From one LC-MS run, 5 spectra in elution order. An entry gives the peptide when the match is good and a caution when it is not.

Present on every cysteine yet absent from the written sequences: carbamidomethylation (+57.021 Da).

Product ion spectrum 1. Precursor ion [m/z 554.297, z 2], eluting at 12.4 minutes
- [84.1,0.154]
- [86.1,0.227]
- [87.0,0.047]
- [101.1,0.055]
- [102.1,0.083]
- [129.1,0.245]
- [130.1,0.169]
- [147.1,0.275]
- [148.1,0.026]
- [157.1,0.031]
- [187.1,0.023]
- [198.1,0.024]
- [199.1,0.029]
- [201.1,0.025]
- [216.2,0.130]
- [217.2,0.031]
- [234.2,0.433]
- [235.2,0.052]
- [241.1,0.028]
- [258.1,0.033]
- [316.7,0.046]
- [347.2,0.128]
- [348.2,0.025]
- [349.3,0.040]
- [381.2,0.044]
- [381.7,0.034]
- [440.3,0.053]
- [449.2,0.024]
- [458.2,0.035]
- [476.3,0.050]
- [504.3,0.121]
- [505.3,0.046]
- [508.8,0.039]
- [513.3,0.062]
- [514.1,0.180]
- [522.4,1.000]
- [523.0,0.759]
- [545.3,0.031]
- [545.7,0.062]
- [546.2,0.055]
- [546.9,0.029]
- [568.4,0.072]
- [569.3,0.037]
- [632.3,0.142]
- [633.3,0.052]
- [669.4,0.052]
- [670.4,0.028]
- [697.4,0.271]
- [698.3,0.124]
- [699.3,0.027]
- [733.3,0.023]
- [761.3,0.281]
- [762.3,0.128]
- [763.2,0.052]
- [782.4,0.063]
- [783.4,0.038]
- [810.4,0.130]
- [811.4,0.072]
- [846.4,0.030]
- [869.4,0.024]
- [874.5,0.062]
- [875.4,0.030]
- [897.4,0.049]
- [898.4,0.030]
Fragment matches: 86.1 [immonium L/I]; 129.1 [a1+ or y1-H2O+]; 147.1 [y1+]; 216.2 [y2-H2O+]; 234.2 [y2+]; 347.2 [y3+]; 458.2 [y4-H2O+]; 504.3 [b4+]; 505.3 [b4+ isotope]; 632.3 [b5+]; 633.3 [b5+ isotope]; 761.3 [b6+]; 762.3 [b6+ isotope]; 846.4 [a7+]; 874.5 [b7+]; 875.4 [b7+ isotope]
Top candidate: RM[Oxidation]TVQELSK
Certainty: very high
Mods: oxidation on M2 | Taxon: Escherichia coli | Precursor neutral mass: 1106.579 Da | Order not fixed by the main ion series: R1-V4

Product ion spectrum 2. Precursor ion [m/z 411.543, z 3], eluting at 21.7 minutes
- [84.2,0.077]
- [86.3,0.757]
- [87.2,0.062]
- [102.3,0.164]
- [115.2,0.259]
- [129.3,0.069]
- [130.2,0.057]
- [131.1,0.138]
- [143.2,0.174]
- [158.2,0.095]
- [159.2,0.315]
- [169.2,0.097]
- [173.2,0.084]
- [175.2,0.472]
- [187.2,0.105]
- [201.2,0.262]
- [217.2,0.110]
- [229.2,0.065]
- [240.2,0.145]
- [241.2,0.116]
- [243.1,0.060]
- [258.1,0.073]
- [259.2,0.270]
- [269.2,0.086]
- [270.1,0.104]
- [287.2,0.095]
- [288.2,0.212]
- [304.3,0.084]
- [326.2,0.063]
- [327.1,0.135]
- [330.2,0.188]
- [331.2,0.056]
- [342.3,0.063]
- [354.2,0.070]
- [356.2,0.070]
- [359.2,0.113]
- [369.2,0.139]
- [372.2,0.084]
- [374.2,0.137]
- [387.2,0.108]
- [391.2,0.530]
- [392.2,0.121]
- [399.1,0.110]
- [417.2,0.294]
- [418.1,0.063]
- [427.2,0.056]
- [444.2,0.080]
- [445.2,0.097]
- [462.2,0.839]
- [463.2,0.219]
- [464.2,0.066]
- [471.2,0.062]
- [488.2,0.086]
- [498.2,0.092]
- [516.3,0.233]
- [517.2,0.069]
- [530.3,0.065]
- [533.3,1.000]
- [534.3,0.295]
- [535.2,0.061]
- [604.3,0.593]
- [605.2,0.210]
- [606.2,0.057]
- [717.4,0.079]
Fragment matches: 86.3 [immonium L/I]; 159.2 [a2+]; 175.2 [y1+]; 187.2 [b2+]; 258.1 [b3+]; 287.2 [y2-NH3+]; 304.3 [y2+]; 359.2 [y7++ or a4+]; 369.2 [b4-H2O+]; 374.2 [y3-NH3+]; 387.2 [b4+]; 391.2 [y3+]; 392.2 [y3+ isotope]; 444.2 [y4-H2O+]; 445.2 [y4-NH3+]; 462.2 [y4+]; 463.2 [y4+ isotope]; 488.2 [y9++ or a5+]; 516.3 [b5+]; 517.2 [b5+ isotope]; 533.3 [y5+]; 534.3 [y5+ isotope]; 604.3 [y6+]; 605.2 [y6+ isotope]; 717.4 [y7+]
Top candidate: VSAEEIAAASER
Certainty: very high
Mods: none | Taxon: Escherichia coli | Precursor neutral mass: 1231.607 Da | Order not fixed by the main ion series: V1-S2

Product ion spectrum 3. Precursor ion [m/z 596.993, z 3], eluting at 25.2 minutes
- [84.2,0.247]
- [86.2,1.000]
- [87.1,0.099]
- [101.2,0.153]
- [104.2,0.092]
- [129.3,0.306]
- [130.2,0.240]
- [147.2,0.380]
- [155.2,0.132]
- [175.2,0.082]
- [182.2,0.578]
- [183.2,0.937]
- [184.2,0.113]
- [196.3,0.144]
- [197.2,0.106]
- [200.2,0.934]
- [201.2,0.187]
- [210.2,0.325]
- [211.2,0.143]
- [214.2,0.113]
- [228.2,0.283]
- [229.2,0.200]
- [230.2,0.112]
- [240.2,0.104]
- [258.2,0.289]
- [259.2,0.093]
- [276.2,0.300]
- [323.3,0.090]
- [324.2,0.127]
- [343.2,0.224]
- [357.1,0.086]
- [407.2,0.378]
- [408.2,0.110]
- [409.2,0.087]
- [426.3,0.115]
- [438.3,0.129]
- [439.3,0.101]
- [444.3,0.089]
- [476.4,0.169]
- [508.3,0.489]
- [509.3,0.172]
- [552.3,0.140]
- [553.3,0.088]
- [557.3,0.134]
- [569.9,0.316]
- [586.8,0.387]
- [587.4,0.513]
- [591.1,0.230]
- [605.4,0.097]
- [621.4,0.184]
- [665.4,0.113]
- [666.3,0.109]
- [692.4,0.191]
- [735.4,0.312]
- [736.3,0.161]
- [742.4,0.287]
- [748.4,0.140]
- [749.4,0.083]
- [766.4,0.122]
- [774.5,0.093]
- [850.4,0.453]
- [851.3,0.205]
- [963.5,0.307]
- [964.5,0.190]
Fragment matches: no ion series assigned
Top candidate: no confident match
Precursor neutral mass: 1787.957 Da

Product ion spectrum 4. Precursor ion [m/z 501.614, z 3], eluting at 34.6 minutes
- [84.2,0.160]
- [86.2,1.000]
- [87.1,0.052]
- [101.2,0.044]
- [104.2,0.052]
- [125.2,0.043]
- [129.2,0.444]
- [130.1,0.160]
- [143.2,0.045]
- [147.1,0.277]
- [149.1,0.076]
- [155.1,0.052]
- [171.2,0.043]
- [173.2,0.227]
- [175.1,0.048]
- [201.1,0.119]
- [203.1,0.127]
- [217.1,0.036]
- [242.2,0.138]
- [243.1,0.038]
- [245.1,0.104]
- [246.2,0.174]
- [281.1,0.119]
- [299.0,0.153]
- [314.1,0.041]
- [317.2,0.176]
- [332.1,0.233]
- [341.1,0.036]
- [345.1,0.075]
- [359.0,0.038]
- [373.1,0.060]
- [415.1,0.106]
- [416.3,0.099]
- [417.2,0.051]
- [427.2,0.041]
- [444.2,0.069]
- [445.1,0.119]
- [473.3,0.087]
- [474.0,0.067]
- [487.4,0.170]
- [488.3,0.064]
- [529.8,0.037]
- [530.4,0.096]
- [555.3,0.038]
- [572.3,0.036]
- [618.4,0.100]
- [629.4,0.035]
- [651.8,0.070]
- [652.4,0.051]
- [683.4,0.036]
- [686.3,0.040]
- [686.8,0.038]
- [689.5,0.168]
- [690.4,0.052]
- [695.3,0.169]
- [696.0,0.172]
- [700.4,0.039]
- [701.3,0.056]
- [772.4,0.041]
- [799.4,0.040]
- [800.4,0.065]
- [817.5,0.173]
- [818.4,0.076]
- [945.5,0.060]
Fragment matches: 86.2 [immonium L/I]; 104.2 [immonium M]; 129.2 [y1-H2O+]; 147.1 [y1+]; 173.2 [a2+]; 201.1 [b2+]; 246.2 [y2+]; 317.2 [y3+]; 416.3 [y4+]; 427.2 [b4-H2O+]; 445.1 [b4+]; 473.3 [y9++]; 487.4 [y5+]; 488.3 [y5+ isotope]; 529.8 [y10++]; 618.4 [y6+]; 629.4 [b12++]; 651.8 [y12++]; 689.5 [y7+]; 690.4 [y7+ isotope]; 695.3 [y13++]; 817.5 [y8+]; 818.4 [y8+ isotope]; 945.5 [y9+]
Top candidate: LSDELKQAMAVAVK
Certainty: very high
Mods: none | Taxon: Escherichia coli | Precursor neutral mass: 1501.820 Da | Order not fixed by the main ion series: D3-E4

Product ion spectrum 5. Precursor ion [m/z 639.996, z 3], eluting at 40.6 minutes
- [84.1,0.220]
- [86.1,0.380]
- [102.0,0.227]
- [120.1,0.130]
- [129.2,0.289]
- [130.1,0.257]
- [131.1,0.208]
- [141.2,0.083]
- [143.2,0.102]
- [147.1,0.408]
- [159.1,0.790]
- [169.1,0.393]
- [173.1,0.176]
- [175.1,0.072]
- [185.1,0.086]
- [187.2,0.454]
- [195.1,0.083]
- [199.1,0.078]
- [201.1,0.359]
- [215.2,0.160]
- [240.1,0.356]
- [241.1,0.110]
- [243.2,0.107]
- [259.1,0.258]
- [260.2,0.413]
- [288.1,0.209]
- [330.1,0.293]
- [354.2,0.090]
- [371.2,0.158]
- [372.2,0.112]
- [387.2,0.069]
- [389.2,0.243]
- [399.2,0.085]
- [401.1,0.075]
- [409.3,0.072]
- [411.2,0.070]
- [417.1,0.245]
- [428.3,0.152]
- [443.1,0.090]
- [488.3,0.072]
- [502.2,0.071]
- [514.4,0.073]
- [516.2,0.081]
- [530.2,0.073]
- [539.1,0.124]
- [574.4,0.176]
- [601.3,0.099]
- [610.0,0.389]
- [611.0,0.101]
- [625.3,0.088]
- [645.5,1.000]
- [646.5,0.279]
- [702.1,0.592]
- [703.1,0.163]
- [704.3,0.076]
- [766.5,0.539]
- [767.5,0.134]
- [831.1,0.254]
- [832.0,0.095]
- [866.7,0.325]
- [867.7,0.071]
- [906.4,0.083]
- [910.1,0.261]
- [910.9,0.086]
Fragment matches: 86.1 [immonium L/I]; 129.2 [y1-H2O+]; 147.1 [y1+]; 159.1 [a2+]; 169.1 [b2-H2O+]; 187.2 [b2+]; 240.1 [b3-H2O+]; 243.2 [y2-NH3+]; 260.2 [y2+]; 371.2 [y3-H2O+]; 387.2 [b4+]; 389.2 [y3+]; 488.3 [a5+]; 516.2 [b5+]; 539.1 [y9++]; 574.4 [y10++]; 610.0 [y11++]; 645.5 [y12++]; 702.1 [y13++]; 766.5 [y14++]; 831.1 [y15++]; 866.7 [y16++]; 910.1 [y17++]
Top candidate: VSAEEIAAASERLSDELK
Certainty: very high
Mods: none | Taxon: Escherichia coli | Precursor neutral mass: 1916.966 Da | Order not fixed by the main ion series: S10-D15

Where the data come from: The study's record names Escherichia coli and Homo sapiens. The study screens anticodon-engineered tRNAs (ACE-tRNAs) that suppress premature termination codons, and checks whether they insert their cognate amino acid. A model protein, E. coli histidinol dehydrogenase with a TGA codon at Asn94, was co-expressed in HEK293 cells with a glycine or tryptophan ACE-tRNA. The full-length protein was affinity-purified and analysed by LC-MS/MS to identify the amino acid at the suppressed site. The sample: strain: HEK293; material: affinity-purified histidinol dehydrogenase protein (gel band). Cleavage enzyme: trypsin. Run on Orbitrap Fusion Lumos. Expect fragment mass errors of up to 0.5 m/z.